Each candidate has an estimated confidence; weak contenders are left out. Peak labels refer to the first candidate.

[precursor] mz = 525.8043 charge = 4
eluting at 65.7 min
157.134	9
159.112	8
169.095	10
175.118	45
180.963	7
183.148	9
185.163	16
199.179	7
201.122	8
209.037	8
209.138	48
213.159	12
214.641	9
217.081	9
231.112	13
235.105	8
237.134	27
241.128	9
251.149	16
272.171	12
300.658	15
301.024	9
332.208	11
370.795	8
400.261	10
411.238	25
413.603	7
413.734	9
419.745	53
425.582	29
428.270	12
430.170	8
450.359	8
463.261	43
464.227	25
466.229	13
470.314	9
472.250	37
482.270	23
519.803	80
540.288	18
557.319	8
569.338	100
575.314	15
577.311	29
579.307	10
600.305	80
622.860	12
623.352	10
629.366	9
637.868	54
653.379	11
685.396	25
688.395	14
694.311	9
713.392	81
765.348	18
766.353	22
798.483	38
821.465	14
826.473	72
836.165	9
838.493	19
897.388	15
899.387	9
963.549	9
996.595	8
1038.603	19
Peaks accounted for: y1 +R 175.12, y2 +P 272.17, y3 +R 428.27, y3++ 214.64, y4 +E 557.32, y7 +PAI 838.49, y7++ 419.75, y8++ +S 463.26, y9 +L 1038.60, y9++ 519.80, y10++ +V 569.34, y11++ +H 637.87, y11+++ 425.58, b4 472.25, b5 +Q 600.31, b5++ 300.66, b6 +L 713.39, b7 +I 826.47, b8 +H 963.55, b8++ 482.27, y3-NH3 411.24, y4-NH3 540.29, y5-NH3 653.38, y7-NH3 821.47, y12-H2O++ 685.40, b2-NH3 241.13, b11-H2O++ 622.86, b11-NH3++ 623.35, a7 798.48, int PA 169.10, int VL-CO 185.16, int LS 201.12, int HV-CO 209.14, int VL 213.16, int HV 237.13, int IH 251.15
Best candidate: TRVDQLIHVLSPAIERPR - 0.99
Modified residues: none
Chemical formula: C92H158N30O26
Theoretical neutral mass: 2099.1964 Da
Matched intensity: 75%
Bonds covered: 12 of 17
Source protein: DUF155 domain-containing protein (NITMOv2_4718, A0A0K2GKD1)
Protein positions: 126-143
Taxon: Nitrospira moscoviensis
Residues whose order the peaks leave open: T1-D4, P12-I14
Probably co-isolated: AADEHGLAMVLTGMR [z=3] - y4 464.23, y5 577.31, b7 694.31, b8 765.35

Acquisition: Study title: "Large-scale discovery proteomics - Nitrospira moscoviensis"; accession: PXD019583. Sample: Nitrospira moscoviensis. Experimental condition: run type: fraction series; strain: M-1; genome: NZ_CP011801.1; material: cells; medium: NOB mineral salts medium with nitrite; setting: membrane bioreactor, steady state; extract: soluble protein fraction, high pH reversed-phase fractionated; fraction: high pH fraction 8. Proteolysis was carried out with trypsin. Spectra were acquired on Q Exactive.